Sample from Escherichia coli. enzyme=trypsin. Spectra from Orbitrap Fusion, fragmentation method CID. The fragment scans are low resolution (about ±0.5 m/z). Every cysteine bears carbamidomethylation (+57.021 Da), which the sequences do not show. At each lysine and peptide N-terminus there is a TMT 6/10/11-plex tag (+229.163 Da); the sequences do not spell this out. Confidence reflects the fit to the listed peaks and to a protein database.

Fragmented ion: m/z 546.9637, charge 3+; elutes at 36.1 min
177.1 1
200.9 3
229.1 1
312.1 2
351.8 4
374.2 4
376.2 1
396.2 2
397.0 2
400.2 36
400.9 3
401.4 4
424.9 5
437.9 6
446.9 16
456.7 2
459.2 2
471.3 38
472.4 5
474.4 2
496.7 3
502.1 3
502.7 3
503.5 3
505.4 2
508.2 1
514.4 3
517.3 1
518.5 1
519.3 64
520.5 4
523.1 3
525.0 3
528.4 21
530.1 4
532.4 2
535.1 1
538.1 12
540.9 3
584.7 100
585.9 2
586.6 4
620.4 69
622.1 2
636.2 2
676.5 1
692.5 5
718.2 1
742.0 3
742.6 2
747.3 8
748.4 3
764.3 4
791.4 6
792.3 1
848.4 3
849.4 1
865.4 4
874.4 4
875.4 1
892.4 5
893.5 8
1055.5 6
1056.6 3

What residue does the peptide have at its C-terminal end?
Arginine, i.e. R.

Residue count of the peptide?
Number of residues: 12.

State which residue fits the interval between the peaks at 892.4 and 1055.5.
A gap of 163.1 fits tyrosine (Y), residue mass 163.1.

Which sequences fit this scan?
EGFEVTYLAPQR, probability 99%

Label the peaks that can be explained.
b8++ = 584.7; b9++ = 620.4; b7-H2O++ = 519.3; y4 = 471.3; y3 = 400.2; b7++ = 528.4; b6++ = 446.9; y6 = 747.3; b7 = 1055.5; b5 = 791.4; y4 13C = 472.4; b6 = 892.4; y7++ = 424.9; b6-H2O = 874.4; y6++ = 374.2; y7 = 848.4; b7 13C = 1056.6; y6 13C = 748.4; b6-H2O 13C = 875.4; y7 13C = 849.4; b5 13C = 792.3